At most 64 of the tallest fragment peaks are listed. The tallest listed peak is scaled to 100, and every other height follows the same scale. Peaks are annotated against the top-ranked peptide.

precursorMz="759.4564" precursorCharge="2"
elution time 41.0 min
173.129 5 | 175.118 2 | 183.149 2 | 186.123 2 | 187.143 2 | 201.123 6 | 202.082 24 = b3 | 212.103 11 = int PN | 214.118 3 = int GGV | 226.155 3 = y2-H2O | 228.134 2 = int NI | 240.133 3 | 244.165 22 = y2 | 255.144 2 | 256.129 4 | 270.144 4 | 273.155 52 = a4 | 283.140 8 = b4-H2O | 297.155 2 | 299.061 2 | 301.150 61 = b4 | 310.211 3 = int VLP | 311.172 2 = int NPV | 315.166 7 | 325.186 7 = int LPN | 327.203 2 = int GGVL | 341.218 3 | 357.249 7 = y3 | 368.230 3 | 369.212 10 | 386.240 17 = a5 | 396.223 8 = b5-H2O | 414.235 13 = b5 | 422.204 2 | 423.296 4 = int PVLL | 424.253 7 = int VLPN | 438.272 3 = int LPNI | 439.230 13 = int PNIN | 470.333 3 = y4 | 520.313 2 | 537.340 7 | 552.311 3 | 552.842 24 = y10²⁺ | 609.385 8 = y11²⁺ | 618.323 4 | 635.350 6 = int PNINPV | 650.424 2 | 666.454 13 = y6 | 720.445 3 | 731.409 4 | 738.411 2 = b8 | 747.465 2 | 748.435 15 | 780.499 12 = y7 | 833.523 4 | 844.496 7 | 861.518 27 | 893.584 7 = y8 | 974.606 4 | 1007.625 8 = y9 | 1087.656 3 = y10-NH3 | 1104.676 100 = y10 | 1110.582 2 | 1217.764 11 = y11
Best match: SGGVLPNINPVLLPK - 99%
Chemical formula: C70H120N18O19; Intensity explained: 77%; Bond coverage: 10 of 14; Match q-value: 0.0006; Termini: one end was not made by the enzyme

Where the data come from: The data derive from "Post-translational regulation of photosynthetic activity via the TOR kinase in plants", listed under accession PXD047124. Species: Nicotiana benthamiana. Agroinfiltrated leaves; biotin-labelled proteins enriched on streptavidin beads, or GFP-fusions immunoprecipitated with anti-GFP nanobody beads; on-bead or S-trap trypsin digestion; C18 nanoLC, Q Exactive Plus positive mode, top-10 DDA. Conditions of this sample: material: leaf; treatment: AZD-8055 (TOR inhibitor); dose: 10 µM. Digestion of the proteins employed trypsin. Fragmentation method: HCD.